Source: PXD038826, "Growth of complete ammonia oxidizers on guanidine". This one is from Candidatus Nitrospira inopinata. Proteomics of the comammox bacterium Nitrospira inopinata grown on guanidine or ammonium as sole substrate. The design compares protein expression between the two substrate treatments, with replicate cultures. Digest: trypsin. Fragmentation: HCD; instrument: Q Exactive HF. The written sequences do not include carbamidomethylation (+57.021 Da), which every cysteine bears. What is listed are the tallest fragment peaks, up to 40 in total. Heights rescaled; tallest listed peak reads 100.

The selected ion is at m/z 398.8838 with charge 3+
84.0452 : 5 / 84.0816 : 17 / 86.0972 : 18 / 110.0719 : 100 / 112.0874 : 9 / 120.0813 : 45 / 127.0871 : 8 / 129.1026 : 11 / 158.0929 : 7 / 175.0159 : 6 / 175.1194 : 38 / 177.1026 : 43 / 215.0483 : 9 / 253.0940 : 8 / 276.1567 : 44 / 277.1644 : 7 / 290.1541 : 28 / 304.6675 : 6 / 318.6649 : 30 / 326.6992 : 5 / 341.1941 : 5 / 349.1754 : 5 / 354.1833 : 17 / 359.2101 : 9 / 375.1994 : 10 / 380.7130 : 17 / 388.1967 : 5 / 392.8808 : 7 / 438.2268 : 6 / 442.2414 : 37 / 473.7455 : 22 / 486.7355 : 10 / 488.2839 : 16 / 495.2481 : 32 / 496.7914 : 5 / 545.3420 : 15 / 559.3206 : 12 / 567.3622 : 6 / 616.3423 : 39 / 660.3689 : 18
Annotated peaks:
175.1194 y1 +R
375.1994 y3 +AE
488.2839 y4 +L
559.3206 y5 +A
616.3423 y6 +G
442.2414 b4
290.1541 b5^2 +H
318.6649 b6^2 +G
354.1833 b7^2 +A
158.0929 y1-NH3
392.8808 parent-H2O^3
84.0452 imm E-H2O
86.0972 imm L/I
110.0719 imm H
112.0874 imm R-NH3
Proposed sequence: REVGHGALAER
Est. probability: 0.99
Next best: -
Modifications: none; Theoretical neutral mass: 1193.6265 Da; Precursor mass error: +2.6 ppm; Share of listed intensity explained: 51%; Cleavages seen: 6 of 10; Protein match: Polyribonucleotide nucleotidyltransferase (pnp, A0A0S4KMU0); Neutral mass: 1193.630 Da; Order not shown by the fragments: R1-G4, A9-E10